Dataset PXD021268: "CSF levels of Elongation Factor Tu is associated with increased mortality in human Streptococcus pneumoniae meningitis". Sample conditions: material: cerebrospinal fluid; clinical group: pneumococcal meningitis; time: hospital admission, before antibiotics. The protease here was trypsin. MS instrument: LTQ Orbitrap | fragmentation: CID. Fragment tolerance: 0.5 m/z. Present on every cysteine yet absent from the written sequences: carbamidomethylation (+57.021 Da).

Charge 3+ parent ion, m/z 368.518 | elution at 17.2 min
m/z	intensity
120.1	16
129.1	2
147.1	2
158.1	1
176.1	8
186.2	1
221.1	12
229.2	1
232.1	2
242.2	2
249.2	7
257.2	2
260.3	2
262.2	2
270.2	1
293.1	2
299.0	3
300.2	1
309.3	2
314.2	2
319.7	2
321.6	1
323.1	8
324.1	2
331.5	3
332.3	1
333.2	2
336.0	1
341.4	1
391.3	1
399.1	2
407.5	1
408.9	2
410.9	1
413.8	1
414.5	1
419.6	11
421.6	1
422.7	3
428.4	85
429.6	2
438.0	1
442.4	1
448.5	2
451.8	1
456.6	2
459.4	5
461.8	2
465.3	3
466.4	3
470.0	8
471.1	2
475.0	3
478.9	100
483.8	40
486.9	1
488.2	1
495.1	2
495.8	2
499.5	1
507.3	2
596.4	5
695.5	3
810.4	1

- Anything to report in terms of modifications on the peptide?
  No modifications to list.

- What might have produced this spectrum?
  {"FTCVHQALK": "99%"}

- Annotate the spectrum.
  - 120.1: F immonium
- 221.1: a2
- 249.2: b2
- 299.0: y5 2+
- 419.6: y7-NH3 2+ or y7-H2O 2+
- 422.7: b7 2+
- 428.4: y7 2+
- 459.4: y4
- 478.9: y8 2+
- 596.4: y5
- 695.5: y6

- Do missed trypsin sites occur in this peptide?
  No missed cleavages.

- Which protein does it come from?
  Plasma protease C1 inhibitor (SERPING1, P05155), residues 203 to 211.

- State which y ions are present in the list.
  y4, y5, y6, y7 and y8.

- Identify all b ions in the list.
  b2 and b7.